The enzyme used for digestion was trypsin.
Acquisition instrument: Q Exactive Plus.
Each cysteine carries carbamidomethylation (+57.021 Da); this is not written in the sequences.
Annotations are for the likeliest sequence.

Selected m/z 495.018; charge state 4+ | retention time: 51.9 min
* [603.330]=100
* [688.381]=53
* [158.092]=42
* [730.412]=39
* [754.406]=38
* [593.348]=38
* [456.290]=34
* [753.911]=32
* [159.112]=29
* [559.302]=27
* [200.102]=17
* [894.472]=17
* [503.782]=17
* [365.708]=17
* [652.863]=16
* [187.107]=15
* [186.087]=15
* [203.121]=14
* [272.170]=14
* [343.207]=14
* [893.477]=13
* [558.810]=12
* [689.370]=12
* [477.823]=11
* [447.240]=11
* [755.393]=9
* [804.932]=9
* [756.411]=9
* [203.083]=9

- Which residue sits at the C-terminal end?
  R, arginine.

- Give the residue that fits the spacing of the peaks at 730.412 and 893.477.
  Subtraction gives 163.065, which matches the residue mass of tyrosine (Y) (163.063).

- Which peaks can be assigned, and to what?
  272.170 -> y2 +PR; 343.207 -> y3 +A; 456.290 -> y4 +L; 593.348 -> y5 +H; 730.412 -> y6 +H; 365.708 -> y6^2; 893.477 -> y7 +Y; 447.240 -> y7^2; 503.782 -> y8^2 +L; 603.330 -> y10^2 +AQ; 652.863 -> y11^2 +V; 688.381 -> y12^2 +A; 753.911 -> y13^2 +M; 186.087 -> b2 +NA; 559.302 -> y9-NH3^2; 158.092 -> a2; 159.112 -> internal SV-CO; 187.107 -> internal SV; 200.102 -> internal AQ; 203.083 -> internal MA; 754.406 -> y13^2 13C

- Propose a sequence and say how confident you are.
    NASVVMAVAQLYHHLAPR, almost certain, 99%

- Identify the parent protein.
  AP-3 complex subunit beta (NEZAVI_LOCUS12655, A0A9P0HLA6), residues 302 to 319.

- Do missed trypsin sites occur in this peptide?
  No.

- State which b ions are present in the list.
  b2.